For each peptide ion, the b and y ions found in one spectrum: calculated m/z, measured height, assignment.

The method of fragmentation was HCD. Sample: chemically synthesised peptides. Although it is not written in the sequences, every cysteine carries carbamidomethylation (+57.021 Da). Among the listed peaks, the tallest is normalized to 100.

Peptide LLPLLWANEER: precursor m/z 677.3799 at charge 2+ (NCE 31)
1127.584 [58] "y9"
1030.532 [21] "y8"
917.448 [87] "y7"
804.363 [94] "y6"
736.476 [2] "b6"
620.838 [2] "y10++"
618.284 [41] "y5"
564.296 [100] "y9++"
550.396 [3] "b5"
547.247 [14] "y4"
459.227 [3] "y7++"
437.312 [9] "b4"
433.204 [2] "y3"
402.685 [2] "y6++"
324.228 [37] "b3"
304.162 [9] "y2"
227.175 [13] "b2"
175.119 [5] "y1"

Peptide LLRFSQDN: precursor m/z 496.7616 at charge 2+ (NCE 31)
879.432 [18] "y7"
860.462 [100] "b7"
766.348 [35] "y6"
745.436 [69] "b6"
617.377 [36] "b5"
530.345 [13] "b4"
430.735 [7] "b7++"
383.277 [32] "b3"
248.088 [35] "y2"
227.175 [11] "b2"
133.061 [86] "y1"

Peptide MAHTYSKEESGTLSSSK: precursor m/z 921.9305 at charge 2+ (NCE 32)
1522.684 [13] "b14"
1503.717 [50] "y14"
1402.670 [59] "y13"
1239.606 [57] "y12"
1152.574 [22] "y11"
1024.479 [34] "y10"
895.437 [23] "y9"
856.410 [20] "y16++"
820.892 [87] "y15++"
766.394 [21] "y8"
752.362 [14] "y14++"
691.287 [16] "b6"
679.362 [14] "y7"
622.341 [11] "y6"
604.255 [18] "b5"
521.293 [21] "y5"
441.191 [39] "b4"
408.209 [57] "y4"
340.144 [100] "b3"
321.177 [33] "y3"
234.145 [24] "y2"

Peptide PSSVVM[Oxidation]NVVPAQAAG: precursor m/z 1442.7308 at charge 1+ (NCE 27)
1367.699 [8] "b14"
1296.662 [11] "b13"
1225.625 [9] "b12"
1097.566 [7] "b11"
1026.529 [3] "b10"
973.477 [3] "y10"
929.476 [100] "b9"
830.408 [41] "b8"
826.442 [2] "y9"
731.339 [8] "b7"
617.296 [5] "b6"
613.330 [9] "y7"
514.262 [24] "y6"
470.261 [8] "b5"
371.193 [4] "b4"

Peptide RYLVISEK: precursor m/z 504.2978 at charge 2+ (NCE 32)
861.483 [100] "b7"
851.487 [6] "y7"
732.440 [57] "b6"
688.424 [8] "y6"
645.408 [80] "b5"
532.324 [97] "b4"
476.271 [16] "y4"
433.256 [25] "b3"
366.724 [5] "b6++"
363.187 [63] "y3"
320.172 [5] "b2"
276.155 [23] "y2"
147.113 [83] "y1"

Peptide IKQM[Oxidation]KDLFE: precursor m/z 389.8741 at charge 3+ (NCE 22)
873.486 [4] "b7"
760.402 [9] "b6"
645.375 [2] "b5"
527.766 [91] "y8++"
517.280 [5] "b4"
510.781 [86] "b8++"
463.718 [3] "y7++"
437.247 [32] "b7++"
380.705 [8] "b6++"
370.245 [2] "b3"
295.129 [12] "y2"
242.186 [8] "b2"
148.060 [100] "y1"

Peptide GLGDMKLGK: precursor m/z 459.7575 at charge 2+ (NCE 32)
772.402 [2] "b8"
748.402 [100] "y7"
715.381 [2] "b7"
691.381 [11] "y6"
602.297 [12] "b6"
576.354 [30] "y5"
474.202 [2] "b5"
445.313 [13] "y4"
431.247 [13] "y8++"
374.705 [22] "y7++"
346.194 [6] "y6++"
343.161 [3] "b4"
317.218 [23] "y3"
288.681 [6] "y5++"
228.134 [7] "b3"
204.134 [15] "y2"
171.113 [36] "b2"
147.113 [14] "y1"

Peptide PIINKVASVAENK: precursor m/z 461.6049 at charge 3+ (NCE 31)
823.504 [4] "b8"
817.441 [9] "y8"
718.373 [34] "y7"
665.434 [10] "b6"
647.336 [67] "y6"
586.835 [8] "y11++"
566.366 [12] "b5"
560.304 [32] "y5"
530.293 [5] "y10++"
473.272 [3] "y9++"
461.235 [100] "y4"
438.271 [3] "b4"
412.255 [4] "b8++"
390.198 [13] "y3"
333.221 [7] "b6++"
324.228 [14] "b3"
283.687 [4] "b5++"
261.156 [41] "y2"
211.144 [37] "b2"
147.113 [19] "y1"
131.081 [4] "y2++"

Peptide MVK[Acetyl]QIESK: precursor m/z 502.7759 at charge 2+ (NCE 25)
873.504 [21] "y7"
774.436 [100] "y6"
771.407 [5] "b6"
642.364 [5] "b5"
604.330 [24] "y5"
529.280 [7] "b4"
476.271 [10] "y4"
437.256 [21] "y7++"
401.222 [19] "b3"
387.721 [21] "y6++"
363.187 [8] "y3"
234.145 [21] "y2"
231.116 [30] "b2"
147.113 [4] "y1"

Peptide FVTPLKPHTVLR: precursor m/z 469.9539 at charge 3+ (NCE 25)
850.526 [2] "y7"
722.431 [22] "y6"
630.893 [7] "y11++"
581.359 [100] "y10++"
530.835 [55] "y9++"
488.319 [3] "y4"
482.309 [4] "y8++"
425.767 [5] "y7++"
361.719 [2] "y6++"
348.192 [7] "b3"
247.144 [27] "b2"
175.119 [1] "y1"

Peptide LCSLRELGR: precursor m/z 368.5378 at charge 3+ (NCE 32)
759.382 [2] "b6"
495.761 [100] "y8++"
474.267 [14] "y4"
415.746 [52] "y7++"
372.230 [5] "y6++"
361.154 [1] "b3"
345.224 [11] "y3"
315.688 [3] "y5++"
274.122 [1] "b2"
232.140 [6] "y2"
175.119 [29] "y1"